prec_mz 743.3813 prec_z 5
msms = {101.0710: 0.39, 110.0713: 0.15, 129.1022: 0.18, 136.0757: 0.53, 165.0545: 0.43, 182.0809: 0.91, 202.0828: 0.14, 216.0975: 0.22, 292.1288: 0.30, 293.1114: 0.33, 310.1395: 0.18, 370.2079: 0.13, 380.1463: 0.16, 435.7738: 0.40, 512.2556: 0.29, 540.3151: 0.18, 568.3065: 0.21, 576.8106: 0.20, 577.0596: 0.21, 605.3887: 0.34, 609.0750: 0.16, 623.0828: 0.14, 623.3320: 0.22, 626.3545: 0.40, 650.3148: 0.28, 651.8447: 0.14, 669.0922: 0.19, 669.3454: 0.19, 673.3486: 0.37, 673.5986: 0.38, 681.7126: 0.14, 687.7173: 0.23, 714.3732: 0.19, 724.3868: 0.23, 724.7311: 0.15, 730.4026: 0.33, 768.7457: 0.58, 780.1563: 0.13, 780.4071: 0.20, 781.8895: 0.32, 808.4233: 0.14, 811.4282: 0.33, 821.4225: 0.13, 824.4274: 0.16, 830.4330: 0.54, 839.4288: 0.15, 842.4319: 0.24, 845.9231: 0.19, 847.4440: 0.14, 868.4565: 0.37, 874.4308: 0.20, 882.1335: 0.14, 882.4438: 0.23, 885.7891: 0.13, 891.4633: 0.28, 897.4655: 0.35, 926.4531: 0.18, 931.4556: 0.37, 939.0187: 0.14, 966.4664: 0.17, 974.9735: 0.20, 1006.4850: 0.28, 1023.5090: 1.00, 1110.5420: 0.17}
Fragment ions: Q immonium (101.0710); H immonium (110.0713); Y immonium (136.0757); y1 (182.0809); internal NS (202.0828); internal SQ (216.0975); y2-H2O (292.1288); y2-NH3 (293.1114); y2 (310.1395); internal PSGK (370.2079); y3-NH3 (380.1463); b7 2+ (435.7738); y10 2+ (512.2556); internal PSGKGI (540.3151); b5 (605.3887); b17 3+ (626.3545); b19 3+ (687.7173); b20 3+ (730.4026); b21 3+ (768.7457); b22 3+ (811.4282); y8-H2O (821.4225); b23 3+ (830.4330); y8 (839.4288); b24 3+ (868.4565); b25 3+ (897.4655); y9 (926.4531); b17 2+ (939.0187); y10-NH3 (1006.4850); y10 (1023.5090); y11 (1110.5420)
Peptide call: RVVIHHKGGKAHRGTQNPSQDQGNSPSGKGISSQY (0.90)
Modifications: none; Monoisotopic mass: 3711.8690 Da; Matched intensity: 58%; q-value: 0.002; Source protein: Semenogelin-1 (SEMG1, P04279); Species: Homo sapiens; Neutral mass: 3711.870 Da; Specificity: one end was not made by the enzyme

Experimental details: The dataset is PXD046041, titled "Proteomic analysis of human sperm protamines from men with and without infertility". The sample was taken from Homo sapiens. Sample details: material: sperm; extract: acid-extracted protamines, gel bands of protamine 1 and 2. Proteolysis: chymotrypsin. Instrument for these spectra: Orbitrap Fusion Lumos.